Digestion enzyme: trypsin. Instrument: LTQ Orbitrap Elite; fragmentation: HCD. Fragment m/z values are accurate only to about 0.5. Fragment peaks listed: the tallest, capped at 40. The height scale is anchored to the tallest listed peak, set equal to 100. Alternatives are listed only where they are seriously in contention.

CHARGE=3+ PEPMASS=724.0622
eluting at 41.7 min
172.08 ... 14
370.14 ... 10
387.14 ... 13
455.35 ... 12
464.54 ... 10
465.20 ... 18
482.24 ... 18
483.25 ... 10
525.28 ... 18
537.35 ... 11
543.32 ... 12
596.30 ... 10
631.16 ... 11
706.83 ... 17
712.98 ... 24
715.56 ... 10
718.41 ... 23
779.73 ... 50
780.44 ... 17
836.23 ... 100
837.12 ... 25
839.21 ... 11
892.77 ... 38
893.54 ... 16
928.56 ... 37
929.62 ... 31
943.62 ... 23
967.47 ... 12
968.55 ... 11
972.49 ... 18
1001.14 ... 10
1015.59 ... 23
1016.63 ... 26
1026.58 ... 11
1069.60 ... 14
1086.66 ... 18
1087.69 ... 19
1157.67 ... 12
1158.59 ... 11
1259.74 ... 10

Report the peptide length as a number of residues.
Residue count: 21.

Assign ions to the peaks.
718.41: y6 | 928.56: y8 | 1015.59: y9 | 1086.66: y10 | 1157.67: y11 | 779.73: y15++ | 836.23: y16++ | 892.77: y17++ | 172.08: b2 | 387.14: b4 | 1069.60: y10-NH3 | 370.14: b4-NH3 | 482.24: b5-H2O | 596.30: b6-NH3

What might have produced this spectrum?
GNNTLILDATAASPLSNEKIK (0.99)

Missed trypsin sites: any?
missed=1; after K19.

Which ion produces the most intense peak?
Ion y16++ is the peak at m/z 836.23: the last 16 residues (ILDATAASPLSNEKIK), charge 2+.

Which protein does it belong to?
Uncharacterized protein (Ccel_2529, B8I692, Ruminiclostridium cellulolyticum), residues 562 to 582.

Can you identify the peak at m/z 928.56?
It is y8 at m/z 928.56: the last 8 residues (PLSNEKIK), charge 1+.